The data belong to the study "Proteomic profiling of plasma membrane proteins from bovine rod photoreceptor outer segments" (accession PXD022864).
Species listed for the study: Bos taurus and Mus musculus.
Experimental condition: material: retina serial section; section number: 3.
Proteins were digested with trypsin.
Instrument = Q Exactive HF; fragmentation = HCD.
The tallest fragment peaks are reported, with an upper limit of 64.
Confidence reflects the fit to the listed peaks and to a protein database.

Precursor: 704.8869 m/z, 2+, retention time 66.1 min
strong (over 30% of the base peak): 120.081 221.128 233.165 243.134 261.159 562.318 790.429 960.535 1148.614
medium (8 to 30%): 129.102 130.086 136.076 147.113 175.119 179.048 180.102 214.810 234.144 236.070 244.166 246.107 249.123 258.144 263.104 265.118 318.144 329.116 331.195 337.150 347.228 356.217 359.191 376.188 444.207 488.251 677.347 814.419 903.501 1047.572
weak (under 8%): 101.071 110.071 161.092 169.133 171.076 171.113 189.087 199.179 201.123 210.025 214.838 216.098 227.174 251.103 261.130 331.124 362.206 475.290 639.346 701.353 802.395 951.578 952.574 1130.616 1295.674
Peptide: IFTSGIIDSQISK
Certainty: 99%
Alternatives: -
Molecular formula: C63H105N15O21
Monoisotopic mass: 1407.7609 Da
Precursor error: -1.2 ppm
Explained intensity: 69%
Bond coverage: 11 of 12
Observed mass: 1407.759 Da
Cleavage: one end was not made by the enzyme
Order not shown by the fragments: G5-I6
Ions assigned: {"a2": 233.165, "imm. F": 120.081, "b2": 261.159, "y11": 1148.614, "y7": 790.429, "internal FT-CO": 221.128, "y9": 960.535, "y5": 562.318, "y6": 677.347, "y10": 1047.572, "internal FT": 249.123, "y2": 234.144, "y1": 147.113, "internal IDSQ": 444.207, "y3": 347.228, "internal SGI": 258.144, "internal TSGI": 359.191, "b5-H2O": 488.251, "y1-H2O": 129.102, "y1-NH3": 130.086, "internal TSG": 246.107, "internal TS-H2O": 171.076, "internal II-CO": 199.179, "b3": 362.206, "y12": 1295.674, "imm. Q": 101.071, "internal TS": 189.087, "internal TS-CO": 161.092, "internal DSQ": 331.124, "internal II": 227.174, "internal IS": 201.123, "internal SQ": 216.098, "internal GI": 171.113, "y4": 475.290}